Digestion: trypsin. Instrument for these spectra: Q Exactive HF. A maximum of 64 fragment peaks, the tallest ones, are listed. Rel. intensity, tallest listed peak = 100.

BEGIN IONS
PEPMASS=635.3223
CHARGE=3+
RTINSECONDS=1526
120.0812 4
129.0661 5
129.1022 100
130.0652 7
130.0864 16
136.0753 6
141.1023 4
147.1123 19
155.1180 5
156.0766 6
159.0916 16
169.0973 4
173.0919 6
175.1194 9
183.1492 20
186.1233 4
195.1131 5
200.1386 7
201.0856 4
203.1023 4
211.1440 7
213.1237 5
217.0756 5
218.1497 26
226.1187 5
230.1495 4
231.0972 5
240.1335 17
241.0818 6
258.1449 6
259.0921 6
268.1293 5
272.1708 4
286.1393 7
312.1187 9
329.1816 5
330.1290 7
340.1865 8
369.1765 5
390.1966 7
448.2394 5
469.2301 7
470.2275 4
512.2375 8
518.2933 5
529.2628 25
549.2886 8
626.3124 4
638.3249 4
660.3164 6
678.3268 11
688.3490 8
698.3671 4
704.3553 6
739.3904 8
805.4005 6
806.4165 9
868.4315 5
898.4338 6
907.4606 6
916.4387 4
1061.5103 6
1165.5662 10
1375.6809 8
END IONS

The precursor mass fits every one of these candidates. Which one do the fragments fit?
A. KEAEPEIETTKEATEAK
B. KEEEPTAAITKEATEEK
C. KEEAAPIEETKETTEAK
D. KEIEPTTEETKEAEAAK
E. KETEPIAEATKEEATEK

C (KEEAAPIEETKETTEAK).

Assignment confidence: confident
Assigned peaks:
129.1022 → y1-H2O+
130.0864 → y1-NH3+
147.1123 → y1+
200.1386 → y2-H2O+
218.1497 → y2+
230.1495 → a2+
240.1335 → b2-H2O+
258.1449 → b2+
312.1187 → internal EEA-H2O
329.1816 → y3-H2O+
330.1290 → internal EEA
340.1865 → internal PIE
369.1765 → b3-H2O+
448.2394 → y4+
469.2301 → internal PIEE
512.2375 → b5-NH3+
529.2628 → b5+
549.2886 → y5+
626.3124 → b6+
660.3164 → y6-H2O+
678.3268 → y6+
688.3490 → y12++
698.3671 → internal PIEETK
739.3904 → b7+
806.4165 → y7+
868.4315 → b8+
907.4606 → y8+
1165.5662 → y10+
1375.6809 → y12+